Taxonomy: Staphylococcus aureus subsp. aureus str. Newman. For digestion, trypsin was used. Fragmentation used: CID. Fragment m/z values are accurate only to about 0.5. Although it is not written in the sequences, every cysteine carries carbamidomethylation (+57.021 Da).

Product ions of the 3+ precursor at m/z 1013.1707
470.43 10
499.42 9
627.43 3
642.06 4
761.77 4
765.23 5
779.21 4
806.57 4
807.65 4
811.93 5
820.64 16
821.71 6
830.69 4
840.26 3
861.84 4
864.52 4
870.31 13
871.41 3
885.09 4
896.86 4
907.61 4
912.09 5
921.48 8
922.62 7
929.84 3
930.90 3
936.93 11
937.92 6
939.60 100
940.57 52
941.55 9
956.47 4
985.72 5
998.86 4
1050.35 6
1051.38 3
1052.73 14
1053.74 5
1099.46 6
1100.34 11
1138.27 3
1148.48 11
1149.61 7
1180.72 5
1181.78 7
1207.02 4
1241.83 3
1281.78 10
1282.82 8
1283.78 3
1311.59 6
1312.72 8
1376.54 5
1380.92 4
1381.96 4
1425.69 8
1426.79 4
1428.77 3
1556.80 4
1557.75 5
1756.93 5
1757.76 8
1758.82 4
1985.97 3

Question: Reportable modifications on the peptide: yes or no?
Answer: No, nothing to report.

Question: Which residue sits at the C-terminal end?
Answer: Arginine (R).

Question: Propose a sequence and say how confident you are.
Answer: TEEEEFRNIYNMTVTQIPTNKPVQR
Conf.: 99%

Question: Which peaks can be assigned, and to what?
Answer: y8²⁺ (470.43), y4 (499.42), y5 (627.43), b6 (765.23), b13-H2O²⁺ (820.64), b14-H2O²⁺ or b14-NH3²⁺ (870.31), b7 (921.48), y8 (939.60), y8+i (940.57), y9 (1052.73), y9+i (1053.74), b9 (1148.48), b9+i (1149.61), y10 (1180.72), y11 (1281.78), y11+i (1282.82), b10 (1311.59), y12 (1380.92), y12+i (1381.96), b11 (1425.69), b11+i (1426.79), b12 (1556.80), b14 (1756.93), b16 (1985.97)

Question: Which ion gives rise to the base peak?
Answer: The ion at m/z 939.60 is y8, corresponding to the last 8 residues (PTNKPVQR), charge 1+.